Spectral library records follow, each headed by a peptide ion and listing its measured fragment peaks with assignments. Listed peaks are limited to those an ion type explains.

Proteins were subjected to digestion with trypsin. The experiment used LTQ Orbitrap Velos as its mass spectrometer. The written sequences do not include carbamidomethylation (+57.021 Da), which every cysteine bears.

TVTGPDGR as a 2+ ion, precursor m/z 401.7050
BEGIN PEAKS
158.092|5 <y1-NH3>
159.076|2 <int TG>
173.128|87 <a2>
175.118|9 <y1>
201.123|18 <b2>
222.613|8 <y4++>
232.140|28 <y2>
238.118|3 <int TGP-H2O>
251.124|2 <y5++>
256.129|3 <int TGP>
342.177|3 <y7-H2O++>
392.700|2 <parent-H2O++>
427.191|4 <y4-NH3>
444.218|11 <y4>
501.240|21 <y5>
584.279|2 <y6-H2O>
585.259|3 <y6-NH3>
602.287|100 <y6>
END PEAKS
Estimated confidence: near certain